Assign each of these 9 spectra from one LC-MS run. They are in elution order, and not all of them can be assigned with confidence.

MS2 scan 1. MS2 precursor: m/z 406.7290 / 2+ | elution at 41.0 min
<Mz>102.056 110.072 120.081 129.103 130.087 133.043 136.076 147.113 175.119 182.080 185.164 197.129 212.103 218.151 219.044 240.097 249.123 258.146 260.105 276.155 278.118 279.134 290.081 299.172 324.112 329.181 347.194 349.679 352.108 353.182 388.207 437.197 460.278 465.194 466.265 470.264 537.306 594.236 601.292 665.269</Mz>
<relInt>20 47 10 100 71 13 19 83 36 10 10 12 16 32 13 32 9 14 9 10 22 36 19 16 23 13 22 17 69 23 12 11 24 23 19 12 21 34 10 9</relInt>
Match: QE[Dehydrated]IIAEK (0.80)
Fragment matches:
ion	m/z
y(1)-18	129.103
y(1)	147.113
y(1)-17	130.087
b(2)	240.097
y(4)	460.278
b(3)	353.182
y(3)	347.194
b(5)	537.306
imm(E)	102.056
b(4)	466.265
a(2)	212.103
y(2)-18	258.146
y(3)-18	329.181
y(2)	276.155

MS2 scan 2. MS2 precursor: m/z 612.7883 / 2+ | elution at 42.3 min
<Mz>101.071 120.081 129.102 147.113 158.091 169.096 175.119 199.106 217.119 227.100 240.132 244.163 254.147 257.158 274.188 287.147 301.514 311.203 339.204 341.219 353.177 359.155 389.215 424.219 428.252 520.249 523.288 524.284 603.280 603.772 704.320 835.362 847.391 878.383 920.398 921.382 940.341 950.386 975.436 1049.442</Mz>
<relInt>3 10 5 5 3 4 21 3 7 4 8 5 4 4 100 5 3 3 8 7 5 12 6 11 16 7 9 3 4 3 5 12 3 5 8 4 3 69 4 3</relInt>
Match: FRTDEADDVR with an M+1 precursor (0.99)
Mods: none; Calculated monoisotopic mass: 1222.5578 Da; Explained intensity: 62%
Fragment matches:
ion	m/z
y(2)	274.188
b(8)	950.386
y(1)	175.119
b(7)	835.362
imm(F)	120.081
y(8)	920.398
b(4)	520.249
y(3)	389.215
y(6)	704.320
y(2)-17	257.158
p-18^2	603.280
p-17^2	603.772
y(1)-17	158.091

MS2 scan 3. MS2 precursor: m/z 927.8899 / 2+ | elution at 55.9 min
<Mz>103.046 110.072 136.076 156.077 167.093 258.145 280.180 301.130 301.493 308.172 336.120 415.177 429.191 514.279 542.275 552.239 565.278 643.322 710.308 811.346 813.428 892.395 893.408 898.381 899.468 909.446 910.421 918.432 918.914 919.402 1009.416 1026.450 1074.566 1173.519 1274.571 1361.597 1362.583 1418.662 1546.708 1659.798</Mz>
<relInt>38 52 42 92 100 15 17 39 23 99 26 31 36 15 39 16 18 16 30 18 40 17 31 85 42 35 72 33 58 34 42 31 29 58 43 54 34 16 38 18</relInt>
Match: YGDGTSTFQSTTGHC[Carbamidomethyl]VH (0.99)
Mods: carbamidomethylation on C15; Calculated monoisotopic mass: 1853.7639 Da; Explained intensity: 39%; Termini: one end was not made by the enzyme
Fragment matches:
ion	m/z
y(1)	156.077
y(8)	898.381
y(10)	1173.519
y(12)	1361.597
imm(H)	110.072
y(11)	1274.571
imm(Y)	136.076
y(9)-17	1009.416
y(9)	1026.450
y(3)	415.177
y(6)	710.308
b(3)	336.120
y(7)	811.346
y(4)	552.239

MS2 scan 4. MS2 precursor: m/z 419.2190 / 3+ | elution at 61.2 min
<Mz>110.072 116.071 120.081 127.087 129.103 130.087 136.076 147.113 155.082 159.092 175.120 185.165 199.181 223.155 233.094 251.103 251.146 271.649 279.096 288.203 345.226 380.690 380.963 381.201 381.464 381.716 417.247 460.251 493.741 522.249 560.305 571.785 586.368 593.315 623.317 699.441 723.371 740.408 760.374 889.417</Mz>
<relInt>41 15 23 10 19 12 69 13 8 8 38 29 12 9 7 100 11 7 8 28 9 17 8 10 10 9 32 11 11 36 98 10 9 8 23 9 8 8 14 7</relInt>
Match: IVGPEHYDVAR (0.99)
Mods: none; Calculated monoisotopic mass: 1254.6357 Da; Explained intensity: 39%; Termini: one end was not made by the enzyme
Fragment matches:
ion	m/z
imm(Y)	136.076
imm(H)	110.072
y(1)	175.120
y(9)^2	522.249
a(2)	185.165
y(5)	623.317
y(6)^2	380.690
y(6)	760.374
y(4)	460.251
y(8)^2	493.741
y(10)^2	571.785
y(3)	345.226
y(7)	889.417

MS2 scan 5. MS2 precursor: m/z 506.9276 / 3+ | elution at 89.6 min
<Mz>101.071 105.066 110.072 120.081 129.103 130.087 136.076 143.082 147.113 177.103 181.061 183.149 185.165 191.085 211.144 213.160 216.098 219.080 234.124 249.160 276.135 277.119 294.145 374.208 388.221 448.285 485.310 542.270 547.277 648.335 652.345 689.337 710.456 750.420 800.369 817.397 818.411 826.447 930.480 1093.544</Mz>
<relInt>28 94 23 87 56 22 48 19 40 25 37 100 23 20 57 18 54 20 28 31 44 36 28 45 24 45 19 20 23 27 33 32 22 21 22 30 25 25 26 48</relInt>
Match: SQPIYIQFSNH[Carbamidomethyl]K (0.70)
Fragment matches:
ion	m/z
imm(F)	120.081
y(1)-18	129.103
b(2)	216.098
imm(Y)	136.076
y(8)	1093.544
internal-PIY	374.208
y(1)	147.113
y(10)^2	652.345
y(5)	689.337
y(6)	817.397
imm(Q)	101.071
y(7)	930.480
y(8)^2	547.277
imm(H)	110.072
y(6)-17	800.369
y(1)-17	130.087
y(4)	542.270

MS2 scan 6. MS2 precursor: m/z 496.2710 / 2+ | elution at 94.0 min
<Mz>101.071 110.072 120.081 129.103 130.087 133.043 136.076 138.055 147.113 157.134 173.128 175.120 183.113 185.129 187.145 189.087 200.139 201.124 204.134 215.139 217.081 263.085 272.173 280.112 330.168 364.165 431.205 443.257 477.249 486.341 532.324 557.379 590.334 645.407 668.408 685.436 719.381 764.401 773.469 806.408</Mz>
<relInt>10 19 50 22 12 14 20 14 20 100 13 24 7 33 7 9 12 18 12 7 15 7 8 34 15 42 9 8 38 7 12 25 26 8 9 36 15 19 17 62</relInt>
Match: AM[Oxidation]QIFLPR (0.80)
Fragment matches:
ion	m/z
imm(F)	120.081
y(1)	175.120
y(6)	773.469
y(4)	532.324
imm(Q)	101.071
y(5)	645.407
y(2)	272.173

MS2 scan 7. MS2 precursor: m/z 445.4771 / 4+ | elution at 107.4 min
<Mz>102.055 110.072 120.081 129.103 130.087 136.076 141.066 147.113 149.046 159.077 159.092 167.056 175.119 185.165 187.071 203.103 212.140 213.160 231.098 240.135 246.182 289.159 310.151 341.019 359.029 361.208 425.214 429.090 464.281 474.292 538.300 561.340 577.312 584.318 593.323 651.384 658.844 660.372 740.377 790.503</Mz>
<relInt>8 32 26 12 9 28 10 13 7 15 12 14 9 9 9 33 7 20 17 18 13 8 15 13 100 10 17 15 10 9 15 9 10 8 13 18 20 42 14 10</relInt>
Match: IGEYMEEHGIK[Carbamidomethyl]FIR (0.35)
Fragment matches:
ion	m/z
imm(H)	110.072
imm(Y)	136.076
imm(F)	120.081
y(10)^2	658.844
y(11)^2	740.377
y(9)^2	593.323
y(7)^2	464.281
y(6)	790.503
y(1)	175.119
imm(E)	102.055
y(9)-18^2	584.318

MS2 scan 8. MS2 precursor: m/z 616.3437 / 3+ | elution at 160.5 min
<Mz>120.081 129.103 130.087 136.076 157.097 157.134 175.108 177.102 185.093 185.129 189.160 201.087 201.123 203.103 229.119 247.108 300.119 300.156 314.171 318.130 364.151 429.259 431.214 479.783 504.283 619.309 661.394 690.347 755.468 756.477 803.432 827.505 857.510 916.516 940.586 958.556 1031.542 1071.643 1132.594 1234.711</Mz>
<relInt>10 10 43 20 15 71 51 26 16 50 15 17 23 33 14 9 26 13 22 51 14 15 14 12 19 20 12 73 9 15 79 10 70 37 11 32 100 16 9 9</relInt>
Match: ALEVAEYLTPVLK[Carbamidomethyl]ESK (0.35)
Fragment matches:
ion	m/z
a(2)	157.134
y(7)	857.510
b(2)	185.129
y(1)-17	130.087
y(8)	958.556
b(3)	314.171
imm(Y)	136.076
y(9)	1071.643
y(7)^2	429.259
internal-AEY	364.151
internal-EVA	300.156
y(5)	661.394
y(8)^2	479.783
y(1)-18	129.103
y(10)	1234.711

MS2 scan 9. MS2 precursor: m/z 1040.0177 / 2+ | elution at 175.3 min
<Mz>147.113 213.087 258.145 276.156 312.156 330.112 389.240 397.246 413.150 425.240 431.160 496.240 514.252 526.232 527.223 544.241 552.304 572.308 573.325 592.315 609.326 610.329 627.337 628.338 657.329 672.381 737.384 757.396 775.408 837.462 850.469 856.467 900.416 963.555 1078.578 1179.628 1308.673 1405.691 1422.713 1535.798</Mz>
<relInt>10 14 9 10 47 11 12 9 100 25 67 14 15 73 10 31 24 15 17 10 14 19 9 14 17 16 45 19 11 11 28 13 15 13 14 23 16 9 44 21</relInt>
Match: C[Pyro-carbamidomethyl]SVTLLNETDILGQYLEK (0.70)
Fragment matches:
ion	m/z
b(4)-18	413.150
b(5)-18	526.232
b(4)	431.160
y(6)	737.384
y(12)	1422.713
b(5)	544.241
y(7)	850.469
y(4)	552.304
y(10)	1179.628
y(13)	1535.798
b(6)	657.329
y(11)	1308.673
b(8)	900.416
y(9)	1078.578
y(8)	963.555
y(3)	389.240
b(3)	330.112
y(2)	276.156
y(1)	147.113
y(12)-17	1405.691
y(2)-18	258.145

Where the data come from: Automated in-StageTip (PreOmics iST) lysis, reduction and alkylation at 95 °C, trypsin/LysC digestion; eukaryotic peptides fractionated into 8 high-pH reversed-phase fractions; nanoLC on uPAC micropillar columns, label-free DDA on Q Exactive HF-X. Experimental condition: organism: Gallus gallus; fraction: high-pH fraction 7. Peptides were produced with trypsin as the protease. Precursors were fragmented using HCD.